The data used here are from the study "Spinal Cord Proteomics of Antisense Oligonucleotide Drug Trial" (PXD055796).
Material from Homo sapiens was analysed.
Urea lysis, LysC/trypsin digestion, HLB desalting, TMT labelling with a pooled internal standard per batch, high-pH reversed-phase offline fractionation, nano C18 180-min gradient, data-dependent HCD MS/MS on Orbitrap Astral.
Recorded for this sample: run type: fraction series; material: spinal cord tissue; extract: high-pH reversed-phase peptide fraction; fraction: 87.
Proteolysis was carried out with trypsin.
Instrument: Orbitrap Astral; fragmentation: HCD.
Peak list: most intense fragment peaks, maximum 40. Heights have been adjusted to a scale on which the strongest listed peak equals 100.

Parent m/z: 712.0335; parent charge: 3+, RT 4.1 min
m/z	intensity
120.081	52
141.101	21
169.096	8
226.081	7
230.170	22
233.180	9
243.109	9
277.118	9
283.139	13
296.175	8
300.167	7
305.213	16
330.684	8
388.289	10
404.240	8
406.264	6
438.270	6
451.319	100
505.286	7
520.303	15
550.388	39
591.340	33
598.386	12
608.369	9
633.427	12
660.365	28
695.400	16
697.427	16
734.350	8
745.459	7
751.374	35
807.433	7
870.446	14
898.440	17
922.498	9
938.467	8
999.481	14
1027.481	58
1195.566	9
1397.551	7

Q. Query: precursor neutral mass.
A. Mass (neutral) 2133.079 Da, computed as (m/z − 1.00728) × 3.

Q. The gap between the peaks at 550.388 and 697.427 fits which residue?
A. The match is methionine (M) with oxidation: gap 147.039, residue mass 147.035.

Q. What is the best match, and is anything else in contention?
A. (+304.21)-TNAC(+57.02)FEPANQM(+15.99)VK(+304.21)
Confidence in the match: firm, 99%
Alternatives: -

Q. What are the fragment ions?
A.
451.319	y1
550.388	y2
697.427	y3
406.264	b1
520.303	b2
591.340	b3
751.374	b4
898.440	b5
1027.481	b6
1195.566	b8
633.427	y3-CH4SO
922.498	y5-NH3
734.350	b4-NH3
870.446	a5
999.481	a6
141.101	int. PA-CO
169.096	int. PA
243.109	int. NQ
277.118	int. FE
283.139	int. PAN
120.081	immonium F
305.213	whole tag

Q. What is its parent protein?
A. Tubulin alpha-1A chain (TUBA1A, Q71U36), residues 292 to 304 (other genes whose proteins hold it: 5).

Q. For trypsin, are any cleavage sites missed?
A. None.